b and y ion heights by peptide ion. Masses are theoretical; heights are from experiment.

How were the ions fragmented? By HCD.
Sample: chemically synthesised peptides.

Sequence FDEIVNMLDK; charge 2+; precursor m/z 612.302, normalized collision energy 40
147.113 232 y1
262.140 401 y2
263.103 999 b2
375.224 332 y3
392.145 320 b3
506.264 240 y4
620.307 370 y5
719.376 442 y6
832.460 128 y7
961.502 102 y8
1076.529 98 y9

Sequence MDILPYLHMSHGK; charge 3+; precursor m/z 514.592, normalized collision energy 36
147.113 65 y1
204.134 284 y2
247.075 730 b2
341.193 216 y3
348.666 129 y6++
360.159 195 b3
405.208 115 y7++
428.225 356 y4
486.740 179 y8++
535.266 999 y9++
559.266 427 y5
591.808 127 y10++
696.325 691 y6
809.409 481 y7
972.472 299 y8
1069.525 661 y9
1182.609 31 y10

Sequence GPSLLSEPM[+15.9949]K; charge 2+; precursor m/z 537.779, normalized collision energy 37
147.113 53 y1
155.081 306 b2
242.114 388 b3
294.148 69 y2
355.198 58 b4
360.683 6 y6++
391.201 999 y3
468.282 10 b5
509.268 19 y9++
520.244 46 y4
607.276 268 y5
684.356 8 b7
720.360 253 y6
833.444 64 y7
920.476 97 y8

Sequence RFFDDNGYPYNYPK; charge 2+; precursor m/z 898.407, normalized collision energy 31
147.113 128 y1
244.166 869 y2
407.229 201 y3
521.272 47 y4
556.743 33 b9++
566.272 239 b4
681.299 300 b5
776.828 106 b12++
781.388 244 y6
852.363 198 b7
1015.427 999 b8
1115.516 33 y9
1230.543 39 y10
1389.586 253 b11
1552.649 140 b12

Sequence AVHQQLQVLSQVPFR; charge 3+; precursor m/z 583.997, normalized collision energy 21
171.113 10 b2
175.119 29 y1
210.124 48 y3++
259.658 14 y4++
282.648 14 b5++
308.172 14 b3
322.187 12 y2
323.687 43 y5++
339.190 47 b6++
367.203 108 y6++
403.219 461 b7++
419.240 636 y3
423.745 147 y7++
436.230 26 b4
452.754 762 b8++
473.279 45 y8++
509.296 307 b9++
518.309 321 y4
537.309 28 y9++
552.812 200 b10++
564.289 69 b5
593.851 9 y10++
616.841 115 b11++
646.367 334 y5
657.880 17 y11++
666.375 133 b12++
677.373 117 b6
733.399 999 y6
790.439 8 y13++
805.432 334 b7
846.483 414 y7
904.500 457 b8
945.552 179 y8
1017.584 91 b9
1073.610 18 y9
1104.616 9 b10
1232.675 13 b11
1331.743 8 b12

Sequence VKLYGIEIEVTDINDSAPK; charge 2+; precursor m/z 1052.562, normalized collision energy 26
147.113 53 y1
228.171 394 b2
244.166 884 y2
315.203 123 y3
341.255 281 b3
402.235 338 y4
504.318 231 b4
517.262 86 y5
561.340 99 b5
631.305 257 y6
674.424 598 b6
744.389 309 y7
803.466 396 b7
859.416 226 y8
882.439 64 y16++
916.550 433 b8
930.983 36 b17++
938.981 145 y17++
960.463 601 y9
1003.028 171 y18++
1045.593 377 b9
1059.532 542 y10
1144.661 223 b10
1188.574 844 y11
1245.709 104 b11
1301.658 626 y12
1360.736 232 b12
1430.701 999 y13
1473.820 105 b13
1543.785 201 y14
1600.807 712 y15
1702.890 190 b15
1763.870 482 y16
1860.959 324 b17
1876.954 202 y17

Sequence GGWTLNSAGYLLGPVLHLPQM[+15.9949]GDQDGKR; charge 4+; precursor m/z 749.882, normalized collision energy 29
115.050 11 b2
159.092 476 y4+++
175.119 84 y1
301.130 213 b3
302.164 10 y5++
303.214 6 y2
360.235 125 y3
402.177 216 b4
461.706 9 y8++
466.558 8 y12+++
475.262 15 y4
515.261 97 b5
569.626 159 y15+++
574.262 111 y10++
588.633 200 y16+++
603.321 69 y5
626.328 127 y17+++
629.304 28 b6
630.804 48 y11++
664.023 47 y18+++
699.333 133 y12++
716.336 25 b7
718.377 31 y19+++
737.384 36 y20+++
755.875 72 y13++
761.063 30 y21+++
775.369 31 y7
790.074 31 y22+++
805.409 21 y14++
828.088 46 y23+++
844.395 16 b9
853.936 464 y15++
865.783 28 y24+++
882.446 999 y16++
899.466 26 y25+++
922.405 19 y8
938.989 549 y17++
961.492 10 y26+++
995.531 202 y18++
1007.458 45 b10
1077.062 56 y19++
1105.573 163 y20++
1120.542 34 b11
1141.092 34 y21++
1147.516 138 y10
1184.608 27 y22++
1241.629 20 y23++
1260.600 36 y11
1261.628 17 b24++
1397.659 12 y12